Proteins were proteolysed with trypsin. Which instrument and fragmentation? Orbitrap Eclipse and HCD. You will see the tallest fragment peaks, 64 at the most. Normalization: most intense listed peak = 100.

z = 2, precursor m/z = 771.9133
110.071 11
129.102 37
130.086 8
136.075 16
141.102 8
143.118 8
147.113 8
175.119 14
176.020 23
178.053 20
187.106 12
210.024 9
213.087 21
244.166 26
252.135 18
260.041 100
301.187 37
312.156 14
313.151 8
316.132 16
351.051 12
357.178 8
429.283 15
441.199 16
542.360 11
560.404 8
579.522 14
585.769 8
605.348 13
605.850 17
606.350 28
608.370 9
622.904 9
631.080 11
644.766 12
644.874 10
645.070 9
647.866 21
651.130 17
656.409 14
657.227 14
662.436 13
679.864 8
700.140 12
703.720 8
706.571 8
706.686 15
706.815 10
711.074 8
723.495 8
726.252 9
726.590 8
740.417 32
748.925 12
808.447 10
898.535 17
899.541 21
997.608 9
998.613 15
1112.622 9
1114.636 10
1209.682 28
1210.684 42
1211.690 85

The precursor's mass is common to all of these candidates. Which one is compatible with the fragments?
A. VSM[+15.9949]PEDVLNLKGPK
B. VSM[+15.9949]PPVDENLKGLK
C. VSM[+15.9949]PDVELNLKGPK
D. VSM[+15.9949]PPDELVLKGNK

Selected: C, VSM[+15.9949]PDVELNLKGPK. Totals of matched b and y ions: 10 for A, 5 for B, 12 for C and 5 for D.

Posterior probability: 99%
Assigned peaks: y1 (147.11), y2 (244.17), y3 (301.19), y4 (429.28), y5 (542.36), y6 (656.41), y8 (898.54), y9 (997.61), y10 (1112.62), y11 (1209.68), y11++ (605.35), b2 (187.11), y1-H2O (129.10), y1-NH3 (130.09), b3-H2O (316.13), int PDV (312.16), int ELN (357.18), int PDVE (441.20), y11++ M+1 (605.85), y11 M+1 (1210.68)